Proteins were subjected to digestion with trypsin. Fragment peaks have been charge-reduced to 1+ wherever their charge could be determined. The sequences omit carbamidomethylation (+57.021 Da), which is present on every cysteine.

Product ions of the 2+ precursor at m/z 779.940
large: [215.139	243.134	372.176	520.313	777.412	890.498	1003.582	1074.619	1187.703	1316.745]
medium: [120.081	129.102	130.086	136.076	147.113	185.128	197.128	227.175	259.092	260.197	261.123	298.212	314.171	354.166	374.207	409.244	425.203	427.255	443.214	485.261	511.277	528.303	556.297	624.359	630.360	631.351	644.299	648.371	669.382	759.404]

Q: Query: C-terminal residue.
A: Lysine, symbol K.

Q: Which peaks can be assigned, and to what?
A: 147.113 y1 +K | 260.197 y2 +I | 520.313 y4 +PY | 648.371 y5 +Q | 777.412 y6 +E | 890.498 y7 +L | 1003.582 y8 +L | 1074.619 y9 +A | 1187.703 y10 +L | 1316.745 y11 +E | 243.134 b2 +LE | 372.176 b3 +E | 485.261 b4 +L | 556.297 b5 +A | 669.382 b6 +L | 129.102 y1-H2O | 130.086 y1-NH3 | 631.351 y5-NH3 | 759.404 y6-H2O | 354.166 b3-H2O | 215.139 a2 | 528.303 a5 | 185.128 LA internal | 227.175 LL internal | 259.092 EE internal | 261.123 PY internal | 298.212 LAL internal | 314.171 ELA internal | 374.207 PYI internal | 427.255 ELAL internal | 443.214 EELA internal | 136.076 Imm-Y

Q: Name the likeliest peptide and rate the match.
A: LEELALLEQPYIK [very strong]